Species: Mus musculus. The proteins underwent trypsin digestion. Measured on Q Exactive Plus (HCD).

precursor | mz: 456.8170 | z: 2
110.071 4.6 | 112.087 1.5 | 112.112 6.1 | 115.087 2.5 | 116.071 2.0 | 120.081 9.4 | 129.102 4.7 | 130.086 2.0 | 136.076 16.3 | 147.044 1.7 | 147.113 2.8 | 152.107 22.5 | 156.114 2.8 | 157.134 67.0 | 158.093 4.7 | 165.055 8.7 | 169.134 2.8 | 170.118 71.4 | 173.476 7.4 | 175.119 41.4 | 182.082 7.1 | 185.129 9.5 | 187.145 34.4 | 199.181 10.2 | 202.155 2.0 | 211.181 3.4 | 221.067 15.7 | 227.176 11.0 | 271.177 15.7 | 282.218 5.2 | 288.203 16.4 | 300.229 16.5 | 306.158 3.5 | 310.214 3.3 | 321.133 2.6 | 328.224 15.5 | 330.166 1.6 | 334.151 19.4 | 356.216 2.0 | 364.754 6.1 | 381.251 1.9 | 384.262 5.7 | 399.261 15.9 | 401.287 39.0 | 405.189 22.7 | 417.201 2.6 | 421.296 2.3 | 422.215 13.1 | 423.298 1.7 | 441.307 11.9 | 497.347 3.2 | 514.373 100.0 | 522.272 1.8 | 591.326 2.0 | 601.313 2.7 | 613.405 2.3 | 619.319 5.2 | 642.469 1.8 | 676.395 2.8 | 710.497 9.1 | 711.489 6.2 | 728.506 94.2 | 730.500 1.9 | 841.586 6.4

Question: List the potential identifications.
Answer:
  ALK(+86.04)LIIR - 90%

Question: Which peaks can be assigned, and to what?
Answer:
R-17 immonium	112.087
a2	157.134
y1-17	158.093
y1	175.119
b2	185.129
int(LI-28)	199.181
int(LI)	227.176
y2-17	271.177
y2	288.203
int(LK(+86.04)-28)	300.229
int(LK(+86.04))	328.224
y5(2+)	364.754
b3-18	381.251
y3-17	384.262
b3	399.261
y3	401.287
y6(2+)	421.296
int(LK(+86.04)L)	441.307
y4-17	497.347
y4	514.373
y5	728.506
y6	841.586

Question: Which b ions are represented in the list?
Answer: b2 and b3.

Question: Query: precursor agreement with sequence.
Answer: +2.9 ppm, based on a calculated m/z of 456.8157.

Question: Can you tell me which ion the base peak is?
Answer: m/z 514.373 represents y4, namely the last 4 residues (LIIR), charge 1+.

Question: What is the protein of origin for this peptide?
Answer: Reticulon-3 (Rtn3, Q9ES97), residues 873 to 879.